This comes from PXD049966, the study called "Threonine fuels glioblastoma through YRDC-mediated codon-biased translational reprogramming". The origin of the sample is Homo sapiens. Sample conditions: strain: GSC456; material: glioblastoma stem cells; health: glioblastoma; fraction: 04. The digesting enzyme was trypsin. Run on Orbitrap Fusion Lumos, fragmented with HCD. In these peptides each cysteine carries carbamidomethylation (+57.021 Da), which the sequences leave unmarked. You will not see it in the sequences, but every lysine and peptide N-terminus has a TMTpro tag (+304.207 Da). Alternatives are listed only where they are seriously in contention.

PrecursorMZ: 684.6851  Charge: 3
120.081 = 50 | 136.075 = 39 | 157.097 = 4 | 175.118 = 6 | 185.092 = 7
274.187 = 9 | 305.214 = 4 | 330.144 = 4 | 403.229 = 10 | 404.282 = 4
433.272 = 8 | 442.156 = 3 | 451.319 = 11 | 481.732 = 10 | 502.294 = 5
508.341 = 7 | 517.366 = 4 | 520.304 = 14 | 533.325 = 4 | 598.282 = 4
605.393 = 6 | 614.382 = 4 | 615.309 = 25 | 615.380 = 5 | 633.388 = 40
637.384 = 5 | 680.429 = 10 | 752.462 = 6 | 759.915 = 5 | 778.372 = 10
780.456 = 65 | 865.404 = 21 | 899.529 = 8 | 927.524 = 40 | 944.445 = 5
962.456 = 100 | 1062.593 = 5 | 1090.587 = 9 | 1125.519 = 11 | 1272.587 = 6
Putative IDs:
1. QSLFFYPSYPDEVR - firm, 99%
Modifications: only the fixed ones
Chemical formula: C91[13C]7H139N19[15N]2O27
Mass error: +0.5 ppm
Explained intensity: 90%
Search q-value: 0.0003
Source protein: Arylsulfatase A (ARSA, P15289)
Residues the ladder does not order: P10-D11
Annotated peaks: 962.456 y8, 780.456 b4, 120.081 immonium F, 633.388 b3, 927.524 b5, 136.075 immonium Y, 615.309 y5, 865.404 y7, 520.304 b2, 1125.519 y9, 481.732 y8^2, 778.372 y6, 403.229 y3, 274.187 y2, 1090.587 b6, 433.272 b1, 899.529 a5, 185.092 PS internal, 175.118 y1, 605.393 a3, 752.462 a4, 1272.587 y10, 944.445 y8-H2O, 502.294 b2-H2O, 615.380 b3-H2O, 1062.593 a6, 598.282 y5-NH3, 157.097 PS-CO internal, 305.214 tag ion